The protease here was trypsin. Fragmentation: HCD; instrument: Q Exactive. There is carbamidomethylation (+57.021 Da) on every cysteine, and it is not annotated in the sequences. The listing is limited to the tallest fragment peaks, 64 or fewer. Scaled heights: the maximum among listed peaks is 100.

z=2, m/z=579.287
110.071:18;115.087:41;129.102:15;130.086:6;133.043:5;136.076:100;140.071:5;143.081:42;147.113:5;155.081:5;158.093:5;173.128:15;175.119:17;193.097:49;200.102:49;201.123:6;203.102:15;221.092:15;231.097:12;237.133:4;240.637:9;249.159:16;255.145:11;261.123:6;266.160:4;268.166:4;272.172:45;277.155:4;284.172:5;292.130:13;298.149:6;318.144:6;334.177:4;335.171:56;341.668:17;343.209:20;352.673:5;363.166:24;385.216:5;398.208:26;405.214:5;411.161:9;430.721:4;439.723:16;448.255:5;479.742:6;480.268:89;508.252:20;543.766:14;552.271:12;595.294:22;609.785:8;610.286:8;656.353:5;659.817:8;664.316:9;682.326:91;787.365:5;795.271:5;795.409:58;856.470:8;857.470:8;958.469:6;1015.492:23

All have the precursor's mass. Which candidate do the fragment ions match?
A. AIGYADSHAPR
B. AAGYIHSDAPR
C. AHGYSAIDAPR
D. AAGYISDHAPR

Candidate D, AAGYISDHAPR.

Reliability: 99%
Interpreted peaks: 110.071: imm(H), 115.087: a2, 136.076: imm(Y), 143.081: b2, 158.093: y1-17, 173.128: internal IS-28, 175.119: y1, 193.097: internal GY-28, 200.102: b3, 201.123: internal IS, 221.092: internal GY, 249.159: internal YI-28, 255.145: y2-17, 272.172: y2, 277.155: internal YI, 292.130: internal AGY, 298.149: y5^2, 334.177: internal GYI, 335.171: a4, 341.668: y6^2, 343.209: y3, 363.166: b4, 398.208: y7^2, 405.214: internal AGYI, 411.161: internal SDHA, 479.742: y8^2, 480.268: y4, 508.252: y9^2, 543.766: y10^2, 595.294: y5, 664.316: y6-18, 682.326: y6, 795.409: y7, 958.469: y8, 1015.492: y9